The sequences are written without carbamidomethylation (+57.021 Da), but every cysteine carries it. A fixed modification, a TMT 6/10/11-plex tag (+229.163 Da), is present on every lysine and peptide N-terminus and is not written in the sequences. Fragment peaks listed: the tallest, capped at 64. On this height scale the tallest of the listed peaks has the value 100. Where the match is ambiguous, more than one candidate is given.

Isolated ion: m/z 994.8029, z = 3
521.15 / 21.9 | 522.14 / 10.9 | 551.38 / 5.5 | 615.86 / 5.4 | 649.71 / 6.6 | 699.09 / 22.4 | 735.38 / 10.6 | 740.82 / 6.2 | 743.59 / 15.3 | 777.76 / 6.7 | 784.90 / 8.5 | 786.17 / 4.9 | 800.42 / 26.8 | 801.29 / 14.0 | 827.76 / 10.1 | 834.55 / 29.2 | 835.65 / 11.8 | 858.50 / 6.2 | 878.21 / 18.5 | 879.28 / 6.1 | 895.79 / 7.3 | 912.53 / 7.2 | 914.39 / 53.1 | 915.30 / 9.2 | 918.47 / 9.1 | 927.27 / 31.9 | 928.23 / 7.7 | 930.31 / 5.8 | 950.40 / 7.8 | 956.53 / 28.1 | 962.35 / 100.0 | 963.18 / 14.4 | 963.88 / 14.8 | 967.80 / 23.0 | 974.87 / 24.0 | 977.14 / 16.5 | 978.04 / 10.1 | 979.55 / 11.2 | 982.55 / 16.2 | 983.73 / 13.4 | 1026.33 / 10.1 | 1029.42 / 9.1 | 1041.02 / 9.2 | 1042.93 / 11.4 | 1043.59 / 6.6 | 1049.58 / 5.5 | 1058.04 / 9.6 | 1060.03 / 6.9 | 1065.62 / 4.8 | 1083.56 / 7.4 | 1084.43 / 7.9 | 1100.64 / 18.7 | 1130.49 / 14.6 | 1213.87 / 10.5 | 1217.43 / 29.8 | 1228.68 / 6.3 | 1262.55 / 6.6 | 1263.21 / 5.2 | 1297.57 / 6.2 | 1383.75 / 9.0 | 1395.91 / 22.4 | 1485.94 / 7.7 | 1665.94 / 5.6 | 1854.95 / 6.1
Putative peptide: GLISEEELGASVAS[Phospho]LSSENPY[Phospho]ATIR
Confidence: weak, 45%
Runners-up: GLISEEELGAS[Phospho]VASLSSENPY[Phospho]ATIR (weak, 40%); other (very weak, 15%)
The peaks do not settle the modification site.
Protein match: Platelet endothelial aggregation receptor 1 (PEAR1, Q5VY43)
Fragment annotation, assuming the first: 699.09 b(12)-H2O^2+ | 743.59 b(13)^2+ | 784.90 y(13)^2+ | 800.42 y(6) | 801.29 y(6) M+1 | 834.55 y(14)^2+ or b(15)-H3PO4^2+ | 858.50 b(6) | 878.21 b(16)-H3PO4^2+ or y(15)^2+ | 914.39 y(7) | 915.30 y(7) M+1 | 927.27 b(16)^2+ | 962.35 parent-H3PO4^3+ | 1042.93 b(19)-H3PO4^2+ | 1100.64 b(8) | 1130.49 y(9) | 1217.43 y(10) | 1228.68 b(10) | 1262.55 b(21)^2+ | 1395.91 b(24)-H2O^2+ | 1485.94 b(13)

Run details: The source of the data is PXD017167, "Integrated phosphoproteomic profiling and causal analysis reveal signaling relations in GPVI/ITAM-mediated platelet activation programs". Species of origin: Homo sapiens. Recorded for this sample: material: washed platelets; clinical group: healthy; extract: phosphotyrosine immunoaffinity enriched peptides. Protease: trypsin. Mass spectrometer: Orbitrap Fusion ETD. Fragmentation method: CID. The fragment scans are low resolution (about ±0.5 m/z).